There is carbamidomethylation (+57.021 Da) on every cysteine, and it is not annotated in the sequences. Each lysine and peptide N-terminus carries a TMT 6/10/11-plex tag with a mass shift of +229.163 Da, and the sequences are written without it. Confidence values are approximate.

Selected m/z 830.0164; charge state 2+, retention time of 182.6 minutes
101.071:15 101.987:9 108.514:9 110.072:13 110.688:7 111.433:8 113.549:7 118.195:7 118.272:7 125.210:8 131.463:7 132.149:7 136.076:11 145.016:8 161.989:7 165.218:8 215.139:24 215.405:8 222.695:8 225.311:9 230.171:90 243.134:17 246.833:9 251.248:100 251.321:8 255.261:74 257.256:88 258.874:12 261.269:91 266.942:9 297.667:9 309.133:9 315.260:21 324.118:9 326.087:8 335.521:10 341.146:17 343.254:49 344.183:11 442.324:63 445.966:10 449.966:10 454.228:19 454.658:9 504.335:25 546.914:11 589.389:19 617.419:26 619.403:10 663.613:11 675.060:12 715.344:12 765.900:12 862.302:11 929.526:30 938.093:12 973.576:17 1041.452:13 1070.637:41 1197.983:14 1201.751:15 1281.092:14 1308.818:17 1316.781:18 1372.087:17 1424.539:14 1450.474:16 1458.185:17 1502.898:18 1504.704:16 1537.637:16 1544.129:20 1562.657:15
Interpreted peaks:
y2	504.335
y3	617.419
y6	973.576
y7	1070.637
y9	1316.781
b1	343.254
b2	442.324
b3	589.389
b6	929.526
a1	315.260
int(PQD)	341.146
int(PQDL)	454.228
immonium Q	101.071
tag ion	230.171
Assignment: LVFPQDLLQK
Estimated confidence: almost certain
Lower-ranked matches: -
Modified residues: only the fixed ones; Formula: C73[13C]8H133N15[15N]2O19; Monoisotopic mass: 1658.0173 Da; Error: +0.6 ppm; Matched intensity: 32%; Backbone bonds with an ion: 7 of 9; From protein: Minor histocompatibility antigen H13 (MGAL_10B020169, A0A8B6BPQ2); Residues: 244-253; Species: Mytilus galloprovincialis

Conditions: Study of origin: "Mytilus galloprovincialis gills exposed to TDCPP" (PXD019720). Sample source (organism): Mytilus galloprovincialis. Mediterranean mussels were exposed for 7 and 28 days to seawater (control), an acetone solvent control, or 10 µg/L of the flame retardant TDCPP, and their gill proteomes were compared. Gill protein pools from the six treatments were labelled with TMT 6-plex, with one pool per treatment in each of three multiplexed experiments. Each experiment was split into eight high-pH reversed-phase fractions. Digestion enzyme: trypsin. What were the spectra measured on? LTQ Orbitrap Elite.